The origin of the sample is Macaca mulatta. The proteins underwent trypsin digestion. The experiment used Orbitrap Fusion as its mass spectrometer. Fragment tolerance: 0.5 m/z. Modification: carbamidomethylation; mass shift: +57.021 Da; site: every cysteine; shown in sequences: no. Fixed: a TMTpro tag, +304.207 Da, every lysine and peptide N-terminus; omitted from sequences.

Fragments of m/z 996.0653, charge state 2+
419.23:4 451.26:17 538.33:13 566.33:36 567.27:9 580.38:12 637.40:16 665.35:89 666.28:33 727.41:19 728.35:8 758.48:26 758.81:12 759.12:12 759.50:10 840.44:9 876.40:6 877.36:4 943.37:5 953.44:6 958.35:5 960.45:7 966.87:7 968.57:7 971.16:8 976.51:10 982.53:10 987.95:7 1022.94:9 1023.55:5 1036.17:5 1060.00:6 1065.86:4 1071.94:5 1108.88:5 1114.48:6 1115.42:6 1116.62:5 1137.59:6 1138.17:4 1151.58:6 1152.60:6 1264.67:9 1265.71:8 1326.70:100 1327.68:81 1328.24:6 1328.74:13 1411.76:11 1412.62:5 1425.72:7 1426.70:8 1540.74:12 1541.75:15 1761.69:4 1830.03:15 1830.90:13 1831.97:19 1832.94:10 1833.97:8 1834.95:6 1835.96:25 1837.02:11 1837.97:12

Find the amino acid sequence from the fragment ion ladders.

A precursor at m/z 996.0653 with charge 2+ means a neutral mass of 1990.116 Da.

y series, read from the C-terminus, starting from water plus a proton (19.018):
y1 451.26: +432.24 = K(+304.21)
y2 580.38: +129.12 = E
y3 727.41: +147.03 = F
y4 840.44: +113.03 = L/I
y5 968.57: +128.13 = Q
y ion 1326.70: +358.13 = a gap that this step does not resolve
y ion 1425.72: +99.02 = V
Gap between the last y ion and the whole peptide (MH+): 565.40 = perhaps C(+57.02) + T, or F + N, or M(+15.99) + N, after taking off the terminal +304.21 (order unknown)

b ladder, starting at 1.007 for a proton, read from the N-terminus:
b ion 419.23: +418.22 = possibly N, or G + G, after taking off the terminal +304.21
b ion 566.33: +147.10 = F
b ion 665.35: +99.02 = V
b ion 876.40: +211.05 = perhaps N + P (order unknown)
b ion 1023.55: +147.15 = F
b ion 1151.58: +128.03 = Q
b ion 1264.67: +113.09 = L/I
b ion 1411.76: +147.09 = F
b ion 1540.74: +128.98 = E
The last b ion falls 432.37 short of MH+ minus water, which corresponds to K(+304.21)

Putting the steps together: [418.22 Da]FV[211.05 Da]FQLFEK. This is not a full sequence. Any L could be I.

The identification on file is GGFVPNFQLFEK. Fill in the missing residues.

Gap 418.22 -> [TMTpro]-GG (418.250)
Gap 211.05 -> PN (211.096)
Its calculated mass is 1990.117 Da, and the precursor gives 1990.116.

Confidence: almost certain, 99%
Interpreted peaks:
451.26,y1
580.38,y2
727.41,y3
840.44,y4
968.57,y5
1326.70,y8
1425.72,y9
419.23,b2
566.33,b3
665.35,b4
876.40,b6
1023.55,b7
1151.58,b8
1264.67,b9
1411.76,b10
1540.74,b11
538.33,a3
637.40,a4
567.27,b3+i
666.28,b4+i
728.35,y3+i
877.36,b6+i
1265.71,b9+i
1327.68,y8+i
1412.62,b10+i